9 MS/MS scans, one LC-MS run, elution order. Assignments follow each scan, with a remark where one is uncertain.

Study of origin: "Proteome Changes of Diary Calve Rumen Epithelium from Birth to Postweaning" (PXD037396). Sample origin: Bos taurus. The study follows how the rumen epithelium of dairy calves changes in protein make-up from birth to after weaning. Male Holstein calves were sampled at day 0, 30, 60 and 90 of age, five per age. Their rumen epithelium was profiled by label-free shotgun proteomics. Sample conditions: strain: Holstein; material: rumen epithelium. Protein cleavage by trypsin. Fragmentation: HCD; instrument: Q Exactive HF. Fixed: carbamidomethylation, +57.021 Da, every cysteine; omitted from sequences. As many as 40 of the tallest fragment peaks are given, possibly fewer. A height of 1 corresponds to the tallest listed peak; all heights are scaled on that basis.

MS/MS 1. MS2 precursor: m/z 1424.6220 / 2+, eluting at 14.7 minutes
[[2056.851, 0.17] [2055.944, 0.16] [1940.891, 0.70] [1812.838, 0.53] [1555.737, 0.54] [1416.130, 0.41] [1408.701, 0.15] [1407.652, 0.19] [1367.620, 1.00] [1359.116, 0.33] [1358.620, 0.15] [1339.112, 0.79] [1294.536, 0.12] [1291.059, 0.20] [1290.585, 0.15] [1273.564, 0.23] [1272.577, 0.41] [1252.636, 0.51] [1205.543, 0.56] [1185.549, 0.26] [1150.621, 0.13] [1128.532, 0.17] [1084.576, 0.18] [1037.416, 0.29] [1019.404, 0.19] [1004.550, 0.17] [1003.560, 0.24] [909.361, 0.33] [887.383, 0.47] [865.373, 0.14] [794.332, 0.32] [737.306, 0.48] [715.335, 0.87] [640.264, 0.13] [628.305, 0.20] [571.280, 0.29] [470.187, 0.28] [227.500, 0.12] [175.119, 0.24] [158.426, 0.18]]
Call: DGPP[Oxidation]GPP[Oxidation]GSNGAP[Oxidation]GSP[Oxidation]GISGP[Oxidation]KGDSGPP[Oxidation]GER (less likely, 25%)
Measured neutral mass: 2847.229 Da
Fragment assignments:
[[2056.851, 0.17][?] [2055.944, 0.16][?] [1940.891, 0.70][y21] [1812.838, 0.53][y19] [1555.737, 0.54][y16] [1416.130, 0.41][p-NH3^2] [1408.701, 0.15][?] [1407.652, 0.19][?] [1367.620, 1.00][?] [1359.116, 0.33][y30-NH3^2 iso1] [1358.620, 0.15][y30-NH3^2] [1339.112, 0.79][?] [1294.536, 0.12][?] [1291.059, 0.20][?] [1290.585, 0.15][?] [1273.564, 0.23][?] [1272.577, 0.41][y13] [1252.636, 0.51][?] [1205.543, 0.56][?] [1185.549, 0.26][y12] [1150.621, 0.13][?] [1128.532, 0.17][y11] [1084.576, 0.18][?] [1037.416, 0.29][?] [1019.404, 0.19][b12-NH3] [1004.550, 0.17][?] [1003.560, 0.24][?] [909.361, 0.33][?] [887.383, 0.47][y9] [865.373, 0.14][?] [794.332, 0.32][b9] [737.306, 0.48][?] [715.335, 0.87][y7] [640.264, 0.13][?] [628.305, 0.20][y6] [571.280, 0.29][y5] [470.187, 0.28][?] [227.500, 0.12][?] [175.119, 0.24][y1] [158.426, 0.18][?]]

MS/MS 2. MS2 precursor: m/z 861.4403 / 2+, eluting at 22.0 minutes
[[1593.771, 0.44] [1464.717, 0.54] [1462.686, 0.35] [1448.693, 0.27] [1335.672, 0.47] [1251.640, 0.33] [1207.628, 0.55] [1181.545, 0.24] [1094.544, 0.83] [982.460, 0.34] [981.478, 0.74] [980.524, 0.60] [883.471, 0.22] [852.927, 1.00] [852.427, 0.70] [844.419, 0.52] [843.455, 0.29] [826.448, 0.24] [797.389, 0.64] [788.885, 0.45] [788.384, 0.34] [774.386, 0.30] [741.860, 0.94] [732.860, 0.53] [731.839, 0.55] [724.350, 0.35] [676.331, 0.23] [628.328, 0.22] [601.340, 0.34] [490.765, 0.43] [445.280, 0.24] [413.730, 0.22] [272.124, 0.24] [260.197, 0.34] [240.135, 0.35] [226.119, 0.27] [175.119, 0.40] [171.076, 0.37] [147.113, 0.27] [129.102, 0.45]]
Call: KEEQLLEQQEGQLK, carrying a sodium ion in place of a proton (+21.982 Da) at an undetermined site (highly likely, 90%)
Measured neutral mass: 1720.866 Da
Fragment assignments:
[[1593.771, 0.44][y13] [1464.717, 0.54][y12] [1462.686, 0.35][b12] [1448.693, 0.27][?] [1335.672, 0.47][y11] [1251.640, 0.33][?] [1207.628, 0.55][y10] [1181.545, 0.24][?] [1094.544, 0.83][y9] [982.460, 0.34][?] [981.478, 0.74][y8] [980.524, 0.60][b8-H2O] [883.471, 0.22][?] [852.927, 1.00][p-NH3^2] [852.427, 0.70][y7] [844.419, 0.52][?] [843.455, 0.29][?] [826.448, 0.24][?] [797.389, 0.64][y13^2] [788.885, 0.45][y13-NH3^2] [788.384, 0.34][b13^2] [774.386, 0.30][?] [741.860, 0.94][?] [732.860, 0.53][y12^2] [731.839, 0.55][b12^2] [724.350, 0.35][y6] [676.331, 0.23][?] [628.328, 0.22][b5] [601.340, 0.34][?] [490.765, 0.43][b8-H2O^2] [445.280, 0.24][y4] [413.730, 0.22][?] [272.124, 0.24][?] [260.197, 0.34][y2] [240.135, 0.35][b2-H2O] [226.119, 0.27][?] [175.119, 0.40][?] [171.076, 0.37][?] [147.113, 0.27][y1] [129.102, 0.45][y1-H2O]]

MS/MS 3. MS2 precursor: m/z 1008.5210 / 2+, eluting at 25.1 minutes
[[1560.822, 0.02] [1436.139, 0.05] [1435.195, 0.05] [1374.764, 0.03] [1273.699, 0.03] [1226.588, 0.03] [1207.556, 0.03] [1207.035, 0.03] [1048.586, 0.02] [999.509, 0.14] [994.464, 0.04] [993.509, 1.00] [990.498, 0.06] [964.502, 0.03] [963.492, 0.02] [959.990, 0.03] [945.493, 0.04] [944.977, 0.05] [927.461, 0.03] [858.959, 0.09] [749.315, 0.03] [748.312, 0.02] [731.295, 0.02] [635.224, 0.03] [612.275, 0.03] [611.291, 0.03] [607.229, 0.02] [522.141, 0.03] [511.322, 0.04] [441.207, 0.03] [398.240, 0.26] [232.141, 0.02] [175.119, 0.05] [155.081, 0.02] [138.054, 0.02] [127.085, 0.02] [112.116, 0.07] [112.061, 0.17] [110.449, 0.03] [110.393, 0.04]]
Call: NGLLLPGTGAPGETGDNRVR with a sodium ion in place of a proton (+21.982 Da); the site is not settled (about even, 40%) / FFWHLTLPNRPGTSADR as its M+1 isotope (less likely, 5%)
Measured neutral mass: 2015.027 Da
Fragment assignments (first sequence):
[[1560.822, 0.02][?] [1436.139, 0.05][?] [1435.195, 0.05][?] [1374.764, 0.03][?] [1273.699, 0.03][?] [1226.588, 0.03][?] [1207.556, 0.03][?] [1207.035, 0.03][?] [1048.586, 0.02][b12] [999.509, 0.14][p-H2O^2] [994.464, 0.04][?] [993.509, 1.00][?] [990.498, 0.06][?] [964.502, 0.03][?] [963.492, 0.02][?] [959.990, 0.03][?] [945.493, 0.04][?] [944.977, 0.05][?] [927.461, 0.03][?] [858.959, 0.09][?] [749.315, 0.03][?] [748.312, 0.02][?] [731.295, 0.02][?] [635.224, 0.03][?] [612.275, 0.03][?] [611.291, 0.03][?] [607.229, 0.02][?] [522.141, 0.03][?] [511.322, 0.04][b5] [441.207, 0.03][?] [398.240, 0.26][b4] [232.141, 0.02][?] [175.119, 0.05][y1] [155.081, 0.02][?] [138.054, 0.02][?] [127.085, 0.02][?] [112.116, 0.07][?] [112.061, 0.17][?] [110.449, 0.03][?] [110.393, 0.04][?]]

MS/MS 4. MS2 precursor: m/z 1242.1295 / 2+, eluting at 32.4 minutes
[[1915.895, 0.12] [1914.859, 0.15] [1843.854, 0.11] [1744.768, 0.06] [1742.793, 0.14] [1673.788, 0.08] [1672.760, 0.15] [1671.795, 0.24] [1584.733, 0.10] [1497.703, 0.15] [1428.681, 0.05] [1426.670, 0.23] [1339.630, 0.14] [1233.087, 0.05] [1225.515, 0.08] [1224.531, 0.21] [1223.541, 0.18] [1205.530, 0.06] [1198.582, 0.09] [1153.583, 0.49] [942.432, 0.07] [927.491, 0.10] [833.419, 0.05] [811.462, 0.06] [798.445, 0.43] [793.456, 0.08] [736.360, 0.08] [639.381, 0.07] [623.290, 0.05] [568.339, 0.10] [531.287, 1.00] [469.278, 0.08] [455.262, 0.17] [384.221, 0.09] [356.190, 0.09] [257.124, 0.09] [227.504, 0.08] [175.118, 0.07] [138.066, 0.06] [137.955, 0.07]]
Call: VVNAAIATASSASGEPEEPAVPSATR as its M+1 isotope (almost certain, 99%)
Mods: none
Elemental formula: C104H172N30O40
Measured neutral mass: 2482.244 Da (M+1 peak)
Fragment assignments:
[[1915.895, 0.12][?] [1914.859, 0.15][y20] [1843.854, 0.11][y19] [1744.768, 0.06][?] [1742.793, 0.14][y18] [1673.788, 0.08][?] [1672.760, 0.15][?] [1671.795, 0.24][y17] [1584.733, 0.10][y16] [1497.703, 0.15][y15] [1428.681, 0.05][?] [1426.670, 0.23][y14] [1339.630, 0.14][y13] [1233.087, 0.05][p-NH3^2] [1225.515, 0.08][?] [1224.531, 0.21][?] [1223.541, 0.18][?] [1205.530, 0.06][?] [1198.582, 0.09][?] [1153.583, 0.49][y11] [942.432, 0.07][?] [927.491, 0.10][y9] [833.419, 0.05][?] [811.462, 0.06][b9] [798.445, 0.43][y8] [793.456, 0.08][b9-H2O] [736.360, 0.08][?] [639.381, 0.07][b7] [623.290, 0.05][?] [568.339, 0.10][b6] [531.287, 1.00][y5] [469.278, 0.08][?] [455.262, 0.17][b5] [384.221, 0.09][b4] [356.190, 0.09][int VNAA] [257.124, 0.09][int NAA] [227.504, 0.08][?] [175.118, 0.07][y1] [138.066, 0.06][?] [137.955, 0.07][?]]

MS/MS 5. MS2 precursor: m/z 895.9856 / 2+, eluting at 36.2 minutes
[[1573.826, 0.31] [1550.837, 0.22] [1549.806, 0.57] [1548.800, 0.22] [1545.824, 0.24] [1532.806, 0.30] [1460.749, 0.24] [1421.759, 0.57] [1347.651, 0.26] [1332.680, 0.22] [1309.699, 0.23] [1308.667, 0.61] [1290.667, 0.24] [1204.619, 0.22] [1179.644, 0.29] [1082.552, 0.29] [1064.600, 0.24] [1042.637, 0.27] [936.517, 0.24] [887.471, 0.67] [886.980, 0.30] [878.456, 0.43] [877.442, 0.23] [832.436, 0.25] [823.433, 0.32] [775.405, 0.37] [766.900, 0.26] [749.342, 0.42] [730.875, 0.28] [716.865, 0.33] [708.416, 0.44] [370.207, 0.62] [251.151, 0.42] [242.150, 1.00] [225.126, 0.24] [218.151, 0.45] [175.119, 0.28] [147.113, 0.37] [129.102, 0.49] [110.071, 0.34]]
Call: LQQLEDKLNNELLAK plus a sodium ion in place of a proton (+21.982 Da), site not determined (highly likely, 90%)
Measured neutral mass: 1789.957 Da
Fragment assignments:
[[1573.826, 0.31][b13] [1550.837, 0.22][?] [1549.806, 0.57][y13] [1548.800, 0.22][?] [1545.824, 0.24][a13] [1532.806, 0.30][y13-NH3] [1460.749, 0.24][b12] [1421.759, 0.57][y12] [1347.651, 0.26][b11] [1332.680, 0.22][?] [1309.699, 0.23][?] [1308.667, 0.61][y11] [1290.667, 0.24][y11-H2O] [1204.619, 0.22][?] [1179.644, 0.29][y10] [1082.552, 0.29][?] [1064.600, 0.24][?] [1042.637, 0.27][y9] [936.517, 0.24][?] [887.471, 0.67][p-NH3^2] [886.980, 0.30][p-H2O^2] [878.456, 0.43][?] [877.442, 0.23][b7] [832.436, 0.25][?] [823.433, 0.32][?] [775.405, 0.37][y13^2] [766.900, 0.26][y13-NH3^2] [749.342, 0.42][b6] [730.875, 0.28][b12^2] [716.865, 0.33][?] [708.416, 0.44][?] [370.207, 0.62][b3] [251.151, 0.42][?] [242.150, 1.00][b2] [225.126, 0.24][b2-NH3] [218.151, 0.45][y2] [175.119, 0.28][?] [147.113, 0.37][y1] [129.102, 0.49][y1-H2O] [110.071, 0.34][?]]

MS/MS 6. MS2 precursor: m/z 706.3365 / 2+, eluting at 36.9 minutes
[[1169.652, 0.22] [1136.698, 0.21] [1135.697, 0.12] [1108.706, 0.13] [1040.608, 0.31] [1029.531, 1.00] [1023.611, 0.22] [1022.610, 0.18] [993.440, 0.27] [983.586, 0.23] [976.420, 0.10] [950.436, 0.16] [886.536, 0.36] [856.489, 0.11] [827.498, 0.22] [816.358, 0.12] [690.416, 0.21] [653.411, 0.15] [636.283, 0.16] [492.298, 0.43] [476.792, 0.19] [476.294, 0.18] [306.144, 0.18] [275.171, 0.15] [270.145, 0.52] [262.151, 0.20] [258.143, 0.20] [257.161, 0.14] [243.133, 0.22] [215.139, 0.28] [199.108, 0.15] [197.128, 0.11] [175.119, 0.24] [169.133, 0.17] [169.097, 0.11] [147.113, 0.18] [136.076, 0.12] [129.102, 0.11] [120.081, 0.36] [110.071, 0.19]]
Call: SAFIDELCGSR[Deamidated]R (less likely, 35%)
Measured neutral mass: 1410.658 Da
Fragment assignments:
[[1169.652, 0.22][?] [1136.698, 0.21][?] [1135.697, 0.12][?] [1108.706, 0.13][?] [1040.608, 0.31][?] [1029.531, 1.00][?] [1023.611, 0.22][?] [1022.610, 0.18][?] [993.440, 0.27][b9] [983.586, 0.23][?] [976.420, 0.10][y8-NH3] [950.436, 0.16][?] [886.536, 0.36][?] [856.489, 0.11][?] [827.498, 0.22][?] [816.358, 0.12][?] [690.416, 0.21][?] [653.411, 0.15][?] [636.283, 0.16][y5] [492.298, 0.43][?] [476.792, 0.19][?] [476.294, 0.18][?] [306.144, 0.18][b3] [275.171, 0.15][?] [270.145, 0.52][?] [262.151, 0.20][?] [258.143, 0.20][?] [257.161, 0.14][?] [243.133, 0.22][?] [215.139, 0.28][?] [199.108, 0.15][?] [197.128, 0.11][?] [175.119, 0.24][y1] [169.133, 0.17][?] [169.097, 0.11][?] [147.113, 0.18][?] [136.076, 0.12][?] [129.102, 0.11][?] [120.081, 0.36][Imm-F] [110.071, 0.19][?]]

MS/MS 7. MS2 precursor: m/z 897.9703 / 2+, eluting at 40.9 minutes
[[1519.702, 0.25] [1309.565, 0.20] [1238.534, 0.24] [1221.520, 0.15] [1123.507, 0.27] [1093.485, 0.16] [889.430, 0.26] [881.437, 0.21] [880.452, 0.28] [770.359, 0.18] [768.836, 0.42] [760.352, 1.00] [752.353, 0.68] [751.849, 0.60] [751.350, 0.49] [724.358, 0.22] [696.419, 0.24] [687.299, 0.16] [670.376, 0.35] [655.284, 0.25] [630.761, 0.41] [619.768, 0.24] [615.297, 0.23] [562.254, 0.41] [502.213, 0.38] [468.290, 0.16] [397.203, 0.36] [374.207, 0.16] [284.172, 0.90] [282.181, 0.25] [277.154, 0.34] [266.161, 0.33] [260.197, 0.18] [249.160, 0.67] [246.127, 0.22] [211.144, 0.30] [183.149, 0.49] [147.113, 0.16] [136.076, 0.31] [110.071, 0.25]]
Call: KPTFM[Oxidation]DEEVQSILIK as its M+1 isotope (less likely, 30%) / KPTFM[Oxidation]DEEVQ[Deamidated]SILIK (less likely, 10%)
Measured neutral mass: 1793.926 Da (M+1 peak)
Fragment assignments (first sequence):
[[1519.702, 0.25][?] [1309.565, 0.20][?] [1238.534, 0.24][?] [1221.520, 0.15][?] [1123.507, 0.27][?] [1093.485, 0.16][b9] [889.430, 0.26][?] [881.437, 0.21][?] [880.452, 0.28][?] [770.359, 0.18][?] [768.836, 0.42][?] [760.352, 1.00][?] [752.353, 0.68][?] [751.849, 0.60][?] [751.350, 0.49][?] [724.358, 0.22][?] [696.419, 0.24][?] [687.299, 0.16][?] [670.376, 0.35][?] [655.284, 0.25][?] [630.761, 0.41][?] [619.768, 0.24][?] [615.297, 0.23][?] [562.254, 0.41][?] [502.213, 0.38][?] [468.290, 0.16][?] [397.203, 0.36][?] [374.207, 0.16][?] [284.172, 0.90][?] [282.181, 0.25][?] [277.154, 0.34][?] [266.161, 0.33][?] [260.197, 0.18][y2] [249.160, 0.67][?] [246.127, 0.22][?] [211.144, 0.30][?] [183.149, 0.49][?] [147.113, 0.16][y1] [136.076, 0.31][?] [110.071, 0.25][?]]

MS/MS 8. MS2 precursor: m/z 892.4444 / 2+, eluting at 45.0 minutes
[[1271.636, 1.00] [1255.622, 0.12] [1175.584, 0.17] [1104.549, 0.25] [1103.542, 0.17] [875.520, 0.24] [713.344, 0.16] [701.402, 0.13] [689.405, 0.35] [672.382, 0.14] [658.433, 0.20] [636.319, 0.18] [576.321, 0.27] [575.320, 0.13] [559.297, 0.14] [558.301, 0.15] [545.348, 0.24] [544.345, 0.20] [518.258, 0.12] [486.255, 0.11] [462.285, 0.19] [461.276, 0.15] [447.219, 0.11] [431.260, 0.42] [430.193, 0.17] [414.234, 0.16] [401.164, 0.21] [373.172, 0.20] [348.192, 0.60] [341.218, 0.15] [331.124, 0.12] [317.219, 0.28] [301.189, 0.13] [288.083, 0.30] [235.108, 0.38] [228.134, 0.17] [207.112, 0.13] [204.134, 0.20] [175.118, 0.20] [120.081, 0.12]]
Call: DSQVVVDVLDPEDAPGK as its M+1 isotope (about even, 55%)
Measured neutral mass: 1782.874 Da (M+1 peak)
Fragment assignments:
[[1271.636, 1.00][?] [1255.622, 0.12][?] [1175.584, 0.17][?] [1104.549, 0.25][?] [1103.542, 0.17][?] [875.520, 0.24][?] [713.344, 0.16][y7] [701.402, 0.13][?] [689.405, 0.35][?] [672.382, 0.14][?] [658.433, 0.20][?] [636.319, 0.18][?] [576.321, 0.27][?] [575.320, 0.13][?] [559.297, 0.14][?] [558.301, 0.15][?] [545.348, 0.24][?] [544.345, 0.20][?] [518.258, 0.12][?] [486.255, 0.11][?] [462.285, 0.19][?] [461.276, 0.15][?] [447.219, 0.11][?] [431.260, 0.42][?] [430.193, 0.17][b4] [414.234, 0.16][?] [401.164, 0.21][?] [373.172, 0.20][?] [348.192, 0.60][?] [341.218, 0.15][?] [331.124, 0.12][b3] [317.219, 0.28][?] [301.189, 0.13][y3] [288.083, 0.30][?] [235.108, 0.38][?] [228.134, 0.17][?] [207.112, 0.13][?] [204.134, 0.20][y2] [175.118, 0.20][?] [120.081, 0.12][?]]

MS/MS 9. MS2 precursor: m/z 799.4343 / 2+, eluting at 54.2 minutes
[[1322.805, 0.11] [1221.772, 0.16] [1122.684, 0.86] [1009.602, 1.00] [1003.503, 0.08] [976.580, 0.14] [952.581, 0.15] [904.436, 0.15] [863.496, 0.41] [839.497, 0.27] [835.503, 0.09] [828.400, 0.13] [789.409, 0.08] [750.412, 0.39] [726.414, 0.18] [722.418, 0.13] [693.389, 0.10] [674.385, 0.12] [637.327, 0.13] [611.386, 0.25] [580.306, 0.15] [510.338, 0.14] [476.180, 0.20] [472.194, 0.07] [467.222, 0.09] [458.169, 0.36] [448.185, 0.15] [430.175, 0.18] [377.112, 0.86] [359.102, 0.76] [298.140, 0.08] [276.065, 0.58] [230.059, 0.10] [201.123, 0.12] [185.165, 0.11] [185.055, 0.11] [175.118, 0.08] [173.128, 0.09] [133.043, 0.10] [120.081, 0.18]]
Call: CDTVLGLLDTHLIK (almost certain, 99%)
Mods: only the fixed ones
Elemental formula: C70H120N18O22S
Measured neutral mass: 1596.854 Da
Specificity: one end was not made by the enzyme
Fragment assignments:
[[1322.805, 0.11][y12] [1221.772, 0.16][?] [1122.684, 0.86][y10] [1009.602, 1.00][y9] [1003.503, 0.08][?] [976.580, 0.14][?] [952.581, 0.15][y8] [904.436, 0.15][?] [863.496, 0.41][?] [839.497, 0.27][y7] [835.503, 0.09][?] [828.400, 0.13][?] [789.409, 0.08][?] [750.412, 0.39][?] [726.414, 0.18][y6] [722.418, 0.13][?] [693.389, 0.10][?] [674.385, 0.12][?] [637.327, 0.13][?] [611.386, 0.25][y5] [580.306, 0.15][?] [510.338, 0.14][y4] [476.180, 0.20][b4] [472.194, 0.07][?] [467.222, 0.09][int LDTH] [458.169, 0.36][b4-H2O] [448.185, 0.15][a4] [430.175, 0.18][?] [377.112, 0.86][b3] [359.102, 0.76][b3-H2O] [298.140, 0.08][?] [276.065, 0.58][b2] [230.059, 0.10][?] [201.123, 0.12][int TV] [185.165, 0.11][?] [185.055, 0.11][?] [175.118, 0.08][?] [173.128, 0.09][int TV-CO] [133.043, 0.10][a1] [120.081, 0.18][?]]